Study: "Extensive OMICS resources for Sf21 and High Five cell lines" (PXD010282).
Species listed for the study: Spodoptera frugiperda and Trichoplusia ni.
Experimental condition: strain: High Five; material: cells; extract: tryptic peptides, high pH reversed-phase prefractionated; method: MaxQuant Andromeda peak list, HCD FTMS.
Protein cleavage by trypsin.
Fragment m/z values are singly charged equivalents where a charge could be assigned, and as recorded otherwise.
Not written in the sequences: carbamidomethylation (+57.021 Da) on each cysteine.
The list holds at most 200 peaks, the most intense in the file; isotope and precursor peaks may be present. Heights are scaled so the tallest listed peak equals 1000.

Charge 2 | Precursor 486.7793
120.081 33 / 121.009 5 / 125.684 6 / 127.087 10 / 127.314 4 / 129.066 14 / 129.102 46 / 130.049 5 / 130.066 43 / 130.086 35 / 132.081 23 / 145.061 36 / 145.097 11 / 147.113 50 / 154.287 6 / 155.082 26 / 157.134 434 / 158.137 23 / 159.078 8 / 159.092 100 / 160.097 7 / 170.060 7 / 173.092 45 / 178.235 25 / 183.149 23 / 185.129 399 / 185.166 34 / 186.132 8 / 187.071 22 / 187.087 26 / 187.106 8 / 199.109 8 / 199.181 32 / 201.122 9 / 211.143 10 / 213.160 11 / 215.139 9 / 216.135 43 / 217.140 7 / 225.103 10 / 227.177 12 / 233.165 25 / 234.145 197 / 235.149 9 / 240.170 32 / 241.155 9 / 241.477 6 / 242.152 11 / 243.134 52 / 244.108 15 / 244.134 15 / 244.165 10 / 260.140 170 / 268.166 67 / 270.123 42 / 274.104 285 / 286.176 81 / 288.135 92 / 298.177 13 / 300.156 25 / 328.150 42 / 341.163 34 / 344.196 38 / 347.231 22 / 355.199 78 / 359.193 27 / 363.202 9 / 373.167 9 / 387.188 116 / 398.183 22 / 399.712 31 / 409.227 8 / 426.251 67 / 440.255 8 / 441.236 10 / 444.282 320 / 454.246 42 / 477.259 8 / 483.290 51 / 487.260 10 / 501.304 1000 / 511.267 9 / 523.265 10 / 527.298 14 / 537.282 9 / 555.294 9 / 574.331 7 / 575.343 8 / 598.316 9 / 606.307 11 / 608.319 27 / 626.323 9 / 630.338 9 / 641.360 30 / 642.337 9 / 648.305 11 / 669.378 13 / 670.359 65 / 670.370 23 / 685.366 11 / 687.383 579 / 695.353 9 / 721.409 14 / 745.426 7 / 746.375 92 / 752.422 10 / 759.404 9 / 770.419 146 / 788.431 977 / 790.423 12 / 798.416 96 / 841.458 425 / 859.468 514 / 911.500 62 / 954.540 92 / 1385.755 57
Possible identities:
#1 LATWGPLSK (99%)
PTMs: none; Formula: C46H73N11O12; Mass error: +0.0 ppm; Backbone bonds with an ion: 8 of 8; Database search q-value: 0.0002; Taxon: Trichoplusia ni
Assignments: 147.113 -> y1 +K, 234.145 -> y2 +S, 347.231 -> y3 +L, 444.282 -> y4 +P, 501.304 -> y5 +G, 687.383 -> y6 +W, 344.196 -> y6(2+), 788.431 -> y7 +T, 859.468 -> y8 +A, 185.129 -> b2 +LA, 286.176 -> b3 +T, 129.102 -> y1-H2O, 130.086 -> y1-NH3, 216.135 -> y2-H2O, 483.290 -> y5-H2O, 242.152 -> y5-H2O(2+), 669.378 -> y6-H2O, 670.359 -> y6-NH3, 770.419 -> y7-H2O, 841.458 -> y8-H2O, 268.166 -> b3-H2O, 454.246 -> b4-H2O, 511.267 -> b5-H2O, 608.319 -> b6-H2O, 721.409 -> b7-H2O, 157.134 -> a2, 127.087 -> GP-CO internal, 145.097 -> AT-CO internal, 155.082 -> GP internal, 173.092 -> AT internal, 183.149 -> PL-CO internal, 201.122 -> LS internal, 211.143 -> PL internal, 244.108 -> WG internal, 260.140 -> TW-CO internal, 270.123 -> TW-H2O internal, 288.135 -> TW internal, 298.177 -> PLS internal, 341.163 -> WGP internal, 355.199 -> GPLS internal, 159.092 -> Imm-W, 158.137 -> a2 13C, 160.097 -> Imm-W 13C, 186.132 -> b2 13C, 217.140 -> y2-H2O 13C, 235.149 -> y2 13C